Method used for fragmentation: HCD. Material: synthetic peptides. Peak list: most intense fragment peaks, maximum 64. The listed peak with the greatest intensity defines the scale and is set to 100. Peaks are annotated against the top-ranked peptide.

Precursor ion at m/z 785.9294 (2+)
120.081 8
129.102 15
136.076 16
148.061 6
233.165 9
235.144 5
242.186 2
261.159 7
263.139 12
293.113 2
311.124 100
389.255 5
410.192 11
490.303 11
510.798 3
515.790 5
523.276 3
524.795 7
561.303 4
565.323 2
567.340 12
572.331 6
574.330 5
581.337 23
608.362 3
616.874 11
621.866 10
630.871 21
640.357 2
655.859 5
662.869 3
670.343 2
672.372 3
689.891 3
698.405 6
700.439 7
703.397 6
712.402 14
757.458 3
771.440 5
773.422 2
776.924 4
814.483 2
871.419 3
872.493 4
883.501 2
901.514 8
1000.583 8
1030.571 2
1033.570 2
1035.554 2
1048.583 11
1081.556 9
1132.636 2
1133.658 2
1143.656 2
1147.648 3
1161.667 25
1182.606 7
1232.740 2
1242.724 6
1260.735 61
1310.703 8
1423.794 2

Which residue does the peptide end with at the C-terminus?
Glutamate (E).

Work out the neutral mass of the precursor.
Using (m/z − 1.00728) × 2, the mass is 1569.844 Da.

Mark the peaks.
148.061: y(1) +E
311.124: y(2) +Y
410.192: y(3) +V
523.276: y(4) +L
670.343: y(5) +F
871.419: y(8) +GGS
1081.556: y(10) +PL
1182.606: y(11) +T
1310.703: y(12) +K
655.859: y(12) 2+
261.159: b(2) +FL
389.255: b(3) +K
490.303: b(4) +T
700.439: b(6) +PL
757.458: b(7) +G
814.483: b(8) +G
901.514: b(9) +S
1048.583: b(10) +F
524.795: b(10) 2+
1161.667: b(11) +L
581.337: b(11) 2+
1260.735: b(12) +V
630.871: b(12) 2+
1423.794: b(13) +Y
712.402: b(13) 2+
293.113: y(2)-H2O
883.501: b(9)-H2O
1030.571: b(10)-H2O
515.790: b(10)-H2O 2+
1143.656: b(11)-H2O
572.331: b(11)-H2O 2+
1242.724: b(12)-H2O
621.866: b(12)-H2O 2+
703.397: b(13)-H2O 2+
233.165: a(2)
1232.740: a(12)
776.924: p-H2O 2+
235.144: int VY-CO
242.186: int LK
263.139: int VY
120.081: Imm-F
136.076: Imm-Y

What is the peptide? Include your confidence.
FLKTPLGGSFLVYE
Confidence: 0.99